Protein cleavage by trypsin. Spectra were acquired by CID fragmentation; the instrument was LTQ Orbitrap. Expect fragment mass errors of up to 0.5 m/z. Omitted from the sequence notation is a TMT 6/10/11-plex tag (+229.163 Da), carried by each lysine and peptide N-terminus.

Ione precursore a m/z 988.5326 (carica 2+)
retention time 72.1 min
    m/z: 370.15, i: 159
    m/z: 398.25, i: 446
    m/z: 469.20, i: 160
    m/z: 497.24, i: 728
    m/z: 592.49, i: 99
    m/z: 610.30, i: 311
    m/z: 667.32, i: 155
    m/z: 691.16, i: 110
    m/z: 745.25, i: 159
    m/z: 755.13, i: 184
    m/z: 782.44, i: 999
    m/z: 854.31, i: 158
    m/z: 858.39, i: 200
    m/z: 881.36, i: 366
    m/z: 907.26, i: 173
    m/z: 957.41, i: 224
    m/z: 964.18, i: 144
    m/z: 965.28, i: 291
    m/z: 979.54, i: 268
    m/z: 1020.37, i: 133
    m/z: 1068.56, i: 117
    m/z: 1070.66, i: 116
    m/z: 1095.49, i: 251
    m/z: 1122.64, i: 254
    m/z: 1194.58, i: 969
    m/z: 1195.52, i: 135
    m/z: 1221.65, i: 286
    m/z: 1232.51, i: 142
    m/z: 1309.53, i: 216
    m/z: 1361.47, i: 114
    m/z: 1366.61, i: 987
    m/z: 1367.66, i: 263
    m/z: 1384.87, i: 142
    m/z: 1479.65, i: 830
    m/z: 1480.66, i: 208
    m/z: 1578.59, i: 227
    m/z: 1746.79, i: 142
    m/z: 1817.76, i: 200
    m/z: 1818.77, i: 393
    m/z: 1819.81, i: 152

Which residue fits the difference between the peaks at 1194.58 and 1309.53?
Here the gap is 114.95, a match for aspartate (D) with its residue mass of 115.03.

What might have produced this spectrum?
#1 PAVIGDVLQVYSGSEGR (0.99)

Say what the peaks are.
{"b6": 782.44, "y13": 1366.61, "y11": 1194.58, "y14": 1479.65, "b3": 497.24, "b2": 398.25, "b7": 881.36, "b4": 610.30, "y9-NH3": 965.28, "b10": 1221.65, "precursor-H2O++": 979.54, "b9": 1122.64, "y10": 1095.49, "y15": 1578.59, "y12": 1309.53, "y14 13C": 1480.66, "y7": 755.13, "a3": 469.20, "a2": 370.15, "y8": 854.31, "b5": 667.32, "y11 13C": 1195.52}

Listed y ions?
y7, y8, y10, y11, y12, y13, y14 and y15.